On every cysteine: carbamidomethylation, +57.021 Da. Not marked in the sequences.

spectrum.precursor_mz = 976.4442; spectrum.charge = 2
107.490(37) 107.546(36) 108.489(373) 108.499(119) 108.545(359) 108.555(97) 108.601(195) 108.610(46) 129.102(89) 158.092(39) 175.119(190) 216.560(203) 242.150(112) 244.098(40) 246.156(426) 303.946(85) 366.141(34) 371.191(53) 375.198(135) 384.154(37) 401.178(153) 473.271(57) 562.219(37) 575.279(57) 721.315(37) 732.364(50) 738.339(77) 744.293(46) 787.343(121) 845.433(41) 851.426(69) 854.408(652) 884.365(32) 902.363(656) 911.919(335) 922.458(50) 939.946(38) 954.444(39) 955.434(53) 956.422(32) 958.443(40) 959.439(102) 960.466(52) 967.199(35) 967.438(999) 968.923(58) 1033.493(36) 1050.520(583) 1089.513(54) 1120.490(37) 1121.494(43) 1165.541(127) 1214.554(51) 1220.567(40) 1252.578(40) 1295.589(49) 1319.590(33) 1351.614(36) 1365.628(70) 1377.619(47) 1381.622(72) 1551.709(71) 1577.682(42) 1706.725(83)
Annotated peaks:
ion	m/z
y1-NH3	158.09
y1	175.12
y2	246.16
y3	375.20
b3-NH3	384.15
b3	401.18
y5	575.28
y6-NH3	721.32
y6	738.34
b6	787.34
y7	851.43
y14++	854.41
b7-H2O	884.37
b7	902.36
y15++	911.92
y8	922.46
p-H2O++	967.44
y9-NH3	1033.49
y9	1050.52
y10	1165.54
b10	1214.55
y12	1365.63
b11	1377.62
y13	1551.71
b13	1577.68
b14	1706.73
Best match: EDRWAEDQALYAEEAR
Probability: 99%
Modified residues: none
Formula: C83H122N24O31
Theoretical neutral mass: 1950.8708 Da
Explained intensity: 64%
Taxon: Mus musculus
Residues the ladder does not order: A5-E6, A12-E13

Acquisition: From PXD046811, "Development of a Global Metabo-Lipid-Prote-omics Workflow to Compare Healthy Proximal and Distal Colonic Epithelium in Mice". The sample is from Mus musculus. MTBE/MeOH/NH4Cl extraction; protein pellet lysed in urea, reduced, alkylated, trypsin digested, C18 desalted; nanoLC Q Exactive HF-X, DDA, positive mode. Recorded for this sample: genotype: wild type; health: healthy. The protease here was trypsin. Fragmentation by HCD; spectra measured on Q Exactive HF-X.